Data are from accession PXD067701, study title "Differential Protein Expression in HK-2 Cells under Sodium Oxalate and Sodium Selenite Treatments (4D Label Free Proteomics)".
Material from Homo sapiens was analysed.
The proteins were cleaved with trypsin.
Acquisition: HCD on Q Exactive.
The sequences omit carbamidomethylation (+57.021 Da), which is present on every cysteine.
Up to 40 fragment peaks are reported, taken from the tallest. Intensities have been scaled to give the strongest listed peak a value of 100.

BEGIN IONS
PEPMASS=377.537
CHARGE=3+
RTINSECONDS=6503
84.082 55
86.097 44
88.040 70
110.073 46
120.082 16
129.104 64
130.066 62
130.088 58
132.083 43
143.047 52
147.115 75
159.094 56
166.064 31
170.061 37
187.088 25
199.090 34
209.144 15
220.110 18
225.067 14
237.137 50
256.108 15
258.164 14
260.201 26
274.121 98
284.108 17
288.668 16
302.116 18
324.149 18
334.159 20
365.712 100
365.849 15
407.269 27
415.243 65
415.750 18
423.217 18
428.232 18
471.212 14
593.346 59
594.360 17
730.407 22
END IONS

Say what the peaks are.
147.12 y1 +K, 260.20 y2 +L, 407.27 y3 +F, 593.35 y4 +W, 730.41 y5 +H, 365.71 y5^2, 415.24 y6^2 +V, 302.12 b2 +DW, 129.10 y1-18, 130.09 y1-17, 288.67 y4-17^2, 284.11 b2-18, 88.04 a1, 274.12 a2, 237.14 int(VH), 324.15 int(HW), 334.16 int(WF), 423.22 int(WVH), 84.08 imm. K-17, 86.10 imm. L/I, 110.07 imm. H, 120.08 imm. F, 159.09 imm. W

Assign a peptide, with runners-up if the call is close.
DWVHWFLK
Chance of being right: 99%

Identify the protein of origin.
Membrane-bound acylglycerophosphatidylinositol O-acyltransferase MBOAT7 (MBOAT7, Q96N66), residues 396 to 403.

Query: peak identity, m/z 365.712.
The signal at m/z 365.712 corresponds to y5^2, namely the last 5 residues (HWFLK), charge 2+.

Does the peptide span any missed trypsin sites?
It has none.

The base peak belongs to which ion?
The ion observed at m/z 365.712 is y5^2. It represents the last 5 residues (HWFLK), charge 2+.